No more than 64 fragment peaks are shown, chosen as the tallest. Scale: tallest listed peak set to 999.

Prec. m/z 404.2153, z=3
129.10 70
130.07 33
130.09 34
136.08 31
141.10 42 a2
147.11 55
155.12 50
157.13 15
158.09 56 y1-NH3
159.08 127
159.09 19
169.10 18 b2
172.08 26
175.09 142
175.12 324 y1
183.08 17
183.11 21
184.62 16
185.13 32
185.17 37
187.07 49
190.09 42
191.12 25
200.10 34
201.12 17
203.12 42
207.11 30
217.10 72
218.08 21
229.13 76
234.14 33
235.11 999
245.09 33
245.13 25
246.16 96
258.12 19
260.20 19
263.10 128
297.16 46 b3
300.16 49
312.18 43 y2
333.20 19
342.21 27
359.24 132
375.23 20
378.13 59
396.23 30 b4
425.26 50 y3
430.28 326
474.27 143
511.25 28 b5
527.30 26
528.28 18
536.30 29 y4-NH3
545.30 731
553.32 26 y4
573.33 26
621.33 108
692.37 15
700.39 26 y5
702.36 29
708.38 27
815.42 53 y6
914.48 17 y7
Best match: PAQVDFQLHR (99%)
Modifications: none
Molecular formula: C54H83N17O15
Monoisotopic mass: 1209.6255 Da
Error: -1.1 ppm
Explained intensity: 16%
Taxon: Cupriavidus metallidurans
Neutral mass: 1209.624 Da
Order taken from the database: P1-A2

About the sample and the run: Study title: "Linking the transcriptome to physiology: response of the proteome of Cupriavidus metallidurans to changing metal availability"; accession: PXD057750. The material is from Cupriavidus metallidurans CH34. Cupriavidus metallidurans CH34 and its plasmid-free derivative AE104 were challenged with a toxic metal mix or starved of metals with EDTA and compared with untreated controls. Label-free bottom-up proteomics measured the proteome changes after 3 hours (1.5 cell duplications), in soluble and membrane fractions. Conditions of this sample: medium: Tris-buffered mineral salt medium with sodium gluconate. Peptides were produced with trypsin as the protease. MS/MS on Orbitrap Exploris 480, fragmentation by HCD.